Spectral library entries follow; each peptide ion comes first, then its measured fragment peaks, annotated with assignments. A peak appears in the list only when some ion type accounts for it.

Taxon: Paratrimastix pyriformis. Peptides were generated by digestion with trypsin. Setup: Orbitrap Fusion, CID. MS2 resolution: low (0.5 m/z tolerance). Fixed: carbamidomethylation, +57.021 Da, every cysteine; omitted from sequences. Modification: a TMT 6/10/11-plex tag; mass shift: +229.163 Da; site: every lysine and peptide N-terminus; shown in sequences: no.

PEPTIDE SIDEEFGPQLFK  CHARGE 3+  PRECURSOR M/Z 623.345
376.33:22% <y1>
377.30:4% <y1 isotope>
430.24:4% <b2>
431.53:35% <y5 2+>
460.00:18% <y6 2+>
523.46:70% <y2>
533.54:8% <y7 2+>
545.36:2% <b3>
636.40:13% <y3>
637.43:4% <y3 isotope>
673.66:100% <b10 2+>
747.15:21% <b11 2+>
803.35:11% <b5>
804.43:4% <b5 isotope>
950.49:14% <b6>
951.57:9% <b6 isotope>
1007.52:19% <b7>
1008.53:12% <b7 isotope>
P(correct): 0.99